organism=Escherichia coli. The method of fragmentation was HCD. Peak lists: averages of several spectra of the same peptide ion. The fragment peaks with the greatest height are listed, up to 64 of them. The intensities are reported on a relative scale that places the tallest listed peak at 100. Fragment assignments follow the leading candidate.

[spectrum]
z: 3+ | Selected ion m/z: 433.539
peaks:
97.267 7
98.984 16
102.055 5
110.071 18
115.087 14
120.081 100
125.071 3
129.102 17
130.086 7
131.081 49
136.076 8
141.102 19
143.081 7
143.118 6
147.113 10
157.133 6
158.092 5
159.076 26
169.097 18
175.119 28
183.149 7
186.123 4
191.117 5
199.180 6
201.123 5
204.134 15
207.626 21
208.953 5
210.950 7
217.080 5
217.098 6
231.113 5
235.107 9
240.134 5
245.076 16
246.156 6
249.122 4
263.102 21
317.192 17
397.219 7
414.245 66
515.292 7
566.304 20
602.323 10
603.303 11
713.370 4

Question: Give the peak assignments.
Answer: 175.12 (y1 +R); 246.16 (y2 +A); 317.19 (y3 +A); 414.25 (y4 +P); 207.63 (y4(2+)); 515.29 (y5 +T); 602.32 (y6 +S); 159.08 (b2 +SA); 158.09 (y1-NH3); 397.22 (y4-NH3); 131.08 (a2); 115.09 (internal AA-CO); 141.10 (internal PA-CO); 143.08 (internal AA); 169.10 (internal PA); 217.08 (internal DE-CO); 217.10 (internal FS-H2O); 235.11 (internal FS); 240.13 (internal PAA); 245.08 (internal DE); 263.10 (internal FD); 102.06 (immonium E); 120.08 (immonium F)

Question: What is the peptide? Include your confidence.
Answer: SAFDEFSTPAAR
Match confidence: confident

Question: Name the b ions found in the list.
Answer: b2.